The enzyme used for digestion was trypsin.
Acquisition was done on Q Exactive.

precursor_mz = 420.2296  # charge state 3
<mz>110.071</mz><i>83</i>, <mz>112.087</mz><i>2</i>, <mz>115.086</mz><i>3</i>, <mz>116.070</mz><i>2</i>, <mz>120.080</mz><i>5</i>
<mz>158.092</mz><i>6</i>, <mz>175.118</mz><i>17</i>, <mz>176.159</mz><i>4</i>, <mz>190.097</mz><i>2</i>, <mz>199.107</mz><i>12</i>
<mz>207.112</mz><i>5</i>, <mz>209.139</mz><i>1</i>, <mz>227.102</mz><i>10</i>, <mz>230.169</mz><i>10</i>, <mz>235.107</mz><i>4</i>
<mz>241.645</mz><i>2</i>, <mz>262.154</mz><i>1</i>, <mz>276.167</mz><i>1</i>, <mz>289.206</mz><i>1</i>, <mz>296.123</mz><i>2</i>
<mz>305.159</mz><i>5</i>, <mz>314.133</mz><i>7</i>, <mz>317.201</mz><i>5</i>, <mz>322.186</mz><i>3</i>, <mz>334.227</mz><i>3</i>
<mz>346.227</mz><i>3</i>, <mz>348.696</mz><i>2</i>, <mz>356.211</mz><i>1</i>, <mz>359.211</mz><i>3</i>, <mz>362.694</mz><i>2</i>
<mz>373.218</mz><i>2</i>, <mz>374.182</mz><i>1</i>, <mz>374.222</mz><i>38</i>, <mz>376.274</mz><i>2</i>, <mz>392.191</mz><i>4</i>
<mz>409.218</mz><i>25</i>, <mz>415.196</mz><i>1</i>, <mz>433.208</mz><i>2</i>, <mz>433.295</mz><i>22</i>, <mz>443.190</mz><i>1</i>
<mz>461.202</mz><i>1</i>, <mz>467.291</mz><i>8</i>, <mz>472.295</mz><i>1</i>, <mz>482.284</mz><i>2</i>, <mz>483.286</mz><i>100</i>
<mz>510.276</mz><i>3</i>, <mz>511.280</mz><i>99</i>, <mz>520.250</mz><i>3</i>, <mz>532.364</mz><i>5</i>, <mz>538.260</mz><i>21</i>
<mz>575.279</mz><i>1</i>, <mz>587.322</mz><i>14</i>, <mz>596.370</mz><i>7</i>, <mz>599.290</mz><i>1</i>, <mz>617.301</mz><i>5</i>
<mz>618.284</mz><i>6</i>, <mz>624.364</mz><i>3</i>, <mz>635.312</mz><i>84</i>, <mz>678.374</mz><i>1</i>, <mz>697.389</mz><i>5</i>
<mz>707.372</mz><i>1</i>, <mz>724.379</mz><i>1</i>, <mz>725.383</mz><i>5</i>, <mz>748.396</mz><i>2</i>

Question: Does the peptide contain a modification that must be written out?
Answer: Yes. The peptide carries the following: a TMT 6/10/11-plex tag on the N-terminus.

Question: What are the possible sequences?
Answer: (tmt)-SGHIPESFR
Posterior probability: 0.99

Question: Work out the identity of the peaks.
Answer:
imm H: 110.071
imm R-NH3: 112.087
imm F: 120.080
y1-NH3: 158.092
y1: 175.118
internal-PE-CO: 199.107
internal-SF-CO: 207.112
internal-PE: 227.102
whole tag: 230.169
internal-SF: 235.107
a1: 289.206
internal-PES-H2O: 296.123
y2-NH3: 305.159
internal-PES: 314.133
b1: 317.201
y2: 322.186
a2: 346.227
b2-H2O: 356.211
b2: 374.222
y3-NH3: 392.191
y3: 409.218
internal-PESF: 461.202
a3: 483.286
b3: 511.280
y4-H2O: 520.250
y4: 538.260
a4: 596.370
y5-H2O: 617.301
y5-NH3: 618.284
b4: 624.364
y5: 635.312
y6: 748.396

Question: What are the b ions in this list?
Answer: b1, b2, b3 and b4.

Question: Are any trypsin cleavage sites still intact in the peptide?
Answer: It has none.

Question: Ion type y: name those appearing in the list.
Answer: y1, y2, y3, y4, y5 and y6.